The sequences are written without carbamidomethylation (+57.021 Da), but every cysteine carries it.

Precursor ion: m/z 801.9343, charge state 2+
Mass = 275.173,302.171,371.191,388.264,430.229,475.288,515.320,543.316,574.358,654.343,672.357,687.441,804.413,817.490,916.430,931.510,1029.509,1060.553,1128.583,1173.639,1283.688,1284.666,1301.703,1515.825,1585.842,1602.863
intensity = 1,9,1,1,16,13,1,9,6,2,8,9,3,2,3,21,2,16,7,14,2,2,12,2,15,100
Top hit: SK(+86.04)QLEDELVSLQK
Estimated probability: 0.90
Lower-ranked matches: none in contention
Elemental formula: C69H119N17O26
Calculated monoisotopic mass: 1601.8512 Da
Error: +1.8 ppm
Backbone bonds with an ion: 9 of 12
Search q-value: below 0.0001
Protein match: Tropomyosin alpha-1 chain (Tpm1, P58771)
Protein positions: 36-48
Protein's organism: Mus musculus
Observed mass: 1601.854 Da
Peak labels: [(275.173, "y2"), (475.288, "y4"), (574.358, "y5"), (687.441, "y6"), (931.510, "y8"), (1060.553, "y9"), (1173.639, "y10"), (1301.703, "y11"), (1515.825, "y12"), (302.171, "b2"), (430.229, "b3"), (543.316, "b4"), (672.357, "b5"), (916.430, "b7"), (1029.509, "b8"), (1128.583, "b9"), (1283.688, "y11-H2O"), (1284.666, "y11-NH3"), (654.343, "b5-H2O"), (515.320, "a4"), (1602.863, "precursor"), (371.191, "internal-QLE")]

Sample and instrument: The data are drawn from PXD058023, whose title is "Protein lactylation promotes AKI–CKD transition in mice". Source organism: Mus musculus. The sample: material: kidney. Digest: trypsin. Source instrument: timsTOF Pro. Fragments with a clear isotope pattern were recalculated as singly charged ions.